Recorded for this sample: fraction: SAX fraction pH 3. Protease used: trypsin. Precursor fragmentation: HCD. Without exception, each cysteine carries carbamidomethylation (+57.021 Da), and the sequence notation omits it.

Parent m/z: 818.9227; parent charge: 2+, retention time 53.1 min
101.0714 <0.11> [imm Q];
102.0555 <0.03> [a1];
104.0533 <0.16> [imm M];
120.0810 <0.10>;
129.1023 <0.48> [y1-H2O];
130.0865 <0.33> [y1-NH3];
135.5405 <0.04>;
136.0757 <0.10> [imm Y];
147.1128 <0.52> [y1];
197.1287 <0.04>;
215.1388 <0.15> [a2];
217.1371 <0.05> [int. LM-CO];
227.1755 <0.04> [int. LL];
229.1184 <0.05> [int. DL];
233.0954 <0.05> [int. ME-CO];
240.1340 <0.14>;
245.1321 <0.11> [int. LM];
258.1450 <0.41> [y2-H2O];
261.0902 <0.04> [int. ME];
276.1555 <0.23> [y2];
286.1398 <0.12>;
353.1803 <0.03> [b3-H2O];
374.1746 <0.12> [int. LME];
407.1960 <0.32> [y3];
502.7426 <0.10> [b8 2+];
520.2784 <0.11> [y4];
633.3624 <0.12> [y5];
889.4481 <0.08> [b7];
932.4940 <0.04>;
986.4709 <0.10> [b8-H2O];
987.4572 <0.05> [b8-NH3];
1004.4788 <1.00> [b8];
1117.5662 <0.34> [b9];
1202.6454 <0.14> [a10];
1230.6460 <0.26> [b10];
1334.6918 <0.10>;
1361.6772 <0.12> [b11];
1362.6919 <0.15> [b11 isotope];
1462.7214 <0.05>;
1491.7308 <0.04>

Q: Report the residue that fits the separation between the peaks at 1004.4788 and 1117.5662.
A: Peak-to-peak difference 113.0874; matches leucine or isoleucine (L/I), residue mass 113.0841.

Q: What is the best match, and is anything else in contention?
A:
  ELQQRYADLLMEK	very strong

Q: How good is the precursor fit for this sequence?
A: The calculated value is m/z 818.9218, and the resulting error is +1.1 ppm.

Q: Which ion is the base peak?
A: m/z 1004.4788 = b8; the first 8 residues (ELQQRYAD), charge 1+.